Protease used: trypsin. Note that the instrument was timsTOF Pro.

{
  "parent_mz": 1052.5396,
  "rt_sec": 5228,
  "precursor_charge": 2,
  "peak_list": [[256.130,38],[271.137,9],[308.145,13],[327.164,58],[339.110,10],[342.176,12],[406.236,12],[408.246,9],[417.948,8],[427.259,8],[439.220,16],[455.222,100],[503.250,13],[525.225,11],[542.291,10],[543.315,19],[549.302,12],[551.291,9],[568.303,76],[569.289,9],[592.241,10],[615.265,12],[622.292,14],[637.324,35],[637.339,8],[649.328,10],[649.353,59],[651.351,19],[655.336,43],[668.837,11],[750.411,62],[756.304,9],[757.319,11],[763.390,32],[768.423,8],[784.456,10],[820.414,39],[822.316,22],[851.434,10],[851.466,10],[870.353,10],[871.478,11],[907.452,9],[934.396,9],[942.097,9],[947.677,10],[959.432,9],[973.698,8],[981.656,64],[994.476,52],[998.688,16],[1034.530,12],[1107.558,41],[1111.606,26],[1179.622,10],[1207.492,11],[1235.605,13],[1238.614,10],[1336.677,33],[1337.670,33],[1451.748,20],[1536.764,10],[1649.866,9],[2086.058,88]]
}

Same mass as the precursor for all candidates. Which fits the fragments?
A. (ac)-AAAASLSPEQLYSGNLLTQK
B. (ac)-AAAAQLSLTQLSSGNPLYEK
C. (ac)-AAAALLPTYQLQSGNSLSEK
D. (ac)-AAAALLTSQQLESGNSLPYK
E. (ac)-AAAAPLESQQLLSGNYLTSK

The answer is B. A count of matched b and y ions gives 2 for A, 18 for B, 2 for C, 5 for D and 2 for E.

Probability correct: 99%
Fragment annotation: y3 439.220; y5 649.353; y6 763.390; y7 820.414; y8 907.452; y9 994.476; y10 1107.558; y11 1235.605; y12 1336.677; y12(2+) 668.837; y14 1536.764; y15 1649.866; b3 256.130; b4 327.164; b5 455.222; b6 568.303; b7 655.336; b8 768.423; b6-NH3 551.291; b7-H2O 637.324; b8-H2O 750.411; b9-H2O 851.466; b12-H2O 1179.622; internal AAQ 271.137; internal AAAQ 342.176; internal PLYE 503.250; y12 iso1 1337.670